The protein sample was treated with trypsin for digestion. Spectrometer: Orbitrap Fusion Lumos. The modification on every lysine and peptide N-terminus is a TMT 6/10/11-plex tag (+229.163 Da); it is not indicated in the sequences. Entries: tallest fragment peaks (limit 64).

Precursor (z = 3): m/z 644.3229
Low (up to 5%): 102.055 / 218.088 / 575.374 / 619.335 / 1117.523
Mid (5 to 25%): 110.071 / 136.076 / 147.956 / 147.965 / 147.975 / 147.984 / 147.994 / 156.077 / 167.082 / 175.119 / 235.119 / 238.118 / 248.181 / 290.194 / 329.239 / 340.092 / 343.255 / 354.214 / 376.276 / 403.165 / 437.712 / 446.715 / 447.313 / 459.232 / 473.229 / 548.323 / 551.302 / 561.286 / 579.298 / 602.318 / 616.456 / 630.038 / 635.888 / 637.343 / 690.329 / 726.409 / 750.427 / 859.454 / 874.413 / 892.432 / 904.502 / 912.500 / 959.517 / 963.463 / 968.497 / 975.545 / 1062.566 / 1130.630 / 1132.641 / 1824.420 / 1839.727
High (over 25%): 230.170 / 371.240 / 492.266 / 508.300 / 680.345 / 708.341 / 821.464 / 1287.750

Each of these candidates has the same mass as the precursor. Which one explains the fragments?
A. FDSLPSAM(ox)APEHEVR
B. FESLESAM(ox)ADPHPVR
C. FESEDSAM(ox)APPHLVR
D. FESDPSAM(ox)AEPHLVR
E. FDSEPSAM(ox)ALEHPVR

E
b and y ions matched to peaks: 3 for A, 3 for B, 1 for C, 7 for D and 12 for E.

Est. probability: 99%
Matched peaks: 102.06 -> Imm-E; 110.07 -> Imm-H; 175.12 -> y1+; 230.17 -> intact tag; 235.12 -> int(HP); 354.21 -> y3-NH3+; 371.24 -> y3+; 403.17 -> int(PSAM(ox)); 492.27 -> b2+; 508.30 -> y4+; 551.30 -> a3+; 561.29 -> b3-H2O+; 579.30 -> b3+; 619.34 -> y5-H2O+; 637.34 -> y5+; 680.35 -> a4+; 690.33 -> b4-H2O+; 708.34 -> b4+; 750.43 -> y6+; 821.46 -> y7+; 874.41 -> b6-H2O+; 892.43 -> b6+; 904.50 -> y8-CH4SO+; 963.46 -> b7+; 968.50 -> y8+; 975.55 -> y9-CH4SO+; 1062.57 -> y10-CH4SO+